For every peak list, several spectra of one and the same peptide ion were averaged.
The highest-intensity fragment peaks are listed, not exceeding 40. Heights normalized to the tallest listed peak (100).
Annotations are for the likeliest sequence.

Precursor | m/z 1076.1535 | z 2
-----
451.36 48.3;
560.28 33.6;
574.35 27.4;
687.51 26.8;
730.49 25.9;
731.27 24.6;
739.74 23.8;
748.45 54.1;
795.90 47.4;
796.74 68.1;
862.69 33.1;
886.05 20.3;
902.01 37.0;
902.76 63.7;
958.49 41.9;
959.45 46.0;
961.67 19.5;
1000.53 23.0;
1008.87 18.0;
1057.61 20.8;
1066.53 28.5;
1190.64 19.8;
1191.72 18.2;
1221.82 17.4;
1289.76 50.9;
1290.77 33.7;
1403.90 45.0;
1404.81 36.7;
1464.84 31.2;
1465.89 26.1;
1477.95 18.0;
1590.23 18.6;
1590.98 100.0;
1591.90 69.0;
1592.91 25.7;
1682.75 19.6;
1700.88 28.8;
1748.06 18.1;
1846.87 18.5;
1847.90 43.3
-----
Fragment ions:
y1 451.36
y4 748.45
y5 862.69
y6 961.67
y8 1221.82
y11 1464.84
y14 1748.06
b3 574.35
b4 687.51
b9 1190.64
b10 1289.76
b11 1403.90
b14 1700.88
y4-H2O 730.49
y7-NH3 1057.61
b9 M+1 1191.72
b10 M+1 1290.77
b11 M+1 1404.81
y11 M+1 1465.89
ID: [+304.2054]-VGLIGGEFIVNPTVK[+304.2054] - firm, 99%
PTMs: an iTRAQ 8-plex tag on the N-terminus and an iTRAQ 8-plex tag on K15
Chemical formula: C86[13C]14H167N23[15N]2O26
Theoretical neutral mass: 2150.2924 Da
Explained intensity: 42%
Cleavages seen: 8 of 14
Taxon: Arabidopsis thaliana
Stretches of unproven order: G2-L3, G5-E7, F8-I9, P12-V14

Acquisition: The specimen is from Arabidopsis thaliana. Acquired with CID fragmentation. The fragment scans are low resolution (about ±0.5 m/z).